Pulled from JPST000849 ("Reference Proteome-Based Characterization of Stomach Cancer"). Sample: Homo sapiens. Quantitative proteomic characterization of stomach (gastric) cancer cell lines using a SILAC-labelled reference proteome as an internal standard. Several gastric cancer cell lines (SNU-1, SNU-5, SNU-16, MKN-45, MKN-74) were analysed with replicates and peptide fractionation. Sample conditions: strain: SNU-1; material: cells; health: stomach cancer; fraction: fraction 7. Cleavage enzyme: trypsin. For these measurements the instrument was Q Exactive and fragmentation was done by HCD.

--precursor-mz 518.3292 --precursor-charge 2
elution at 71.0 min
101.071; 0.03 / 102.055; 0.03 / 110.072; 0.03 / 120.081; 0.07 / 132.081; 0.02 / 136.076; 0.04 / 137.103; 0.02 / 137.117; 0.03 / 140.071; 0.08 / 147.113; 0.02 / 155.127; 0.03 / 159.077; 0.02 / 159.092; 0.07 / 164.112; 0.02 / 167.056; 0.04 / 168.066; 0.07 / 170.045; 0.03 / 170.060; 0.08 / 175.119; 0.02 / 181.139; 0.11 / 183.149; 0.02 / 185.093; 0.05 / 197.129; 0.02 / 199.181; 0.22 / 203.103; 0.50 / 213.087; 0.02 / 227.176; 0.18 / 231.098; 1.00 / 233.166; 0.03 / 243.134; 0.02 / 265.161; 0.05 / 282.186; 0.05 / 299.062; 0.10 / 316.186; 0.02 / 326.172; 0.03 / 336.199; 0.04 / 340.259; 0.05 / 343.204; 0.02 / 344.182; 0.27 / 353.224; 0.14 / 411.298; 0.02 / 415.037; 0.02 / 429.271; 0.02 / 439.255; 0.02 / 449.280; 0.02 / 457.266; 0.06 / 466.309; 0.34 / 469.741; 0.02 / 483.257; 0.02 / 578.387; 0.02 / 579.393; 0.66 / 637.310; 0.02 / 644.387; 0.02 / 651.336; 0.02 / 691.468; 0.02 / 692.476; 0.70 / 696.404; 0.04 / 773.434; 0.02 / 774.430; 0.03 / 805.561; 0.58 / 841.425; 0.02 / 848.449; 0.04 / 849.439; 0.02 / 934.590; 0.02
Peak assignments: 181.139 is y1 +R[+6.0201] | 282.186 is y2 +T | 353.224 is y3 +A | 466.309 is y4 +L | 579.393 is y5 +I | 692.476 is y6 +I | 805.561 is y7 +I | 231.098 is b2 +TE | 344.182 is b3 +I | 457.266 is b4 +I | 164.112 is y1-NH3 | 265.161 is y2-NH3 | 336.199 is y3-NH3 | 449.280 is y4-NH3 | 213.087 is b2-H2O | 326.172 is b3-H2O | 439.255 is b4-H2O | 203.103 is a2 | 316.186 is a3 | 429.271 is a4 | 199.181 is II-CO internal | 227.176 is II internal | 243.134 is EI internal | 340.259 is III internal | 411.298 is IILA internal | 102.055 is immonium E
Plausible peptides:
1. TEIIILATR[+6.0201] (0.99)
Modifications: a heavy SILAC label on R9
Elemental formula: C40[13C]6H84N12O14
Calculated mass: 1034.6431 Da
Precursor error: +0.7 ppm
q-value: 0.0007
Precursor neutral mass: 1034.644 Da
Residues the ladder does not order: T1-E2